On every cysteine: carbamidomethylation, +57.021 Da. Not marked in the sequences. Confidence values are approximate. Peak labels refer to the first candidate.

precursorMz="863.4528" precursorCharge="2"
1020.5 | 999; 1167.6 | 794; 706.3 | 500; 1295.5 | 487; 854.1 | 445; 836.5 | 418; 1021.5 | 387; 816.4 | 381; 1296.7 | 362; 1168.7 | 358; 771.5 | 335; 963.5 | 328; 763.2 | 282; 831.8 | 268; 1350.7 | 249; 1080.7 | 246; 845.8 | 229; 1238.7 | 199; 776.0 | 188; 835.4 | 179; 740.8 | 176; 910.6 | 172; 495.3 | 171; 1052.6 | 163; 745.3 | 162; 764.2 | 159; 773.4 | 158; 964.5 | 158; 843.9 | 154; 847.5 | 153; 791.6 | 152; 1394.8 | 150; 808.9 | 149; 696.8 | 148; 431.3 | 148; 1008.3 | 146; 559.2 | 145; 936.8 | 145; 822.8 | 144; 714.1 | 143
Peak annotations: 431.3 (b4), 559.2 (b6), 706.3 (b7), 745.3 (y8 or b8-H2O), 763.2 (b8), 764.2 (b8 isotope), 771.5 (y16 2+), 816.4 (y9), 854.1 (prec-H2O 2+), 910.6 (b9), 963.5 (y10), 964.5 (y10 isotope), 1020.5 (y11), 1021.5 (y11 isotope), 1080.7 (b11), 1167.6 (y12), 1168.7 (y12 isotope), 1238.7 (y13), 1295.5 (y14), 1296.7 (y14 isotope), 1350.7 (b14), 1394.8 (y15)
Possible sequences:
1. LAM(+15.99)VGAFGFAVQAAATGK	99%
Modified residues: oxidation on M3
Calculated monoisotopic mass: 1724.8920 Da
Bond coverage: 10 of 17
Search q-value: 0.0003

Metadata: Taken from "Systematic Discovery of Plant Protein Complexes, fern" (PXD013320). Derived from Ceratopteris richardii. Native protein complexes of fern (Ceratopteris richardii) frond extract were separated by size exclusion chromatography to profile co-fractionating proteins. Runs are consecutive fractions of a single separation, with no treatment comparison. Sample conditions: run type: fraction series; material: frond extract; extract: native extract, size exclusion chromatography. Proteins were proteolysed with trypsin. The mass spectrometer was Orbitrap Fusion. Fragment m/z values are accurate only to about 0.5.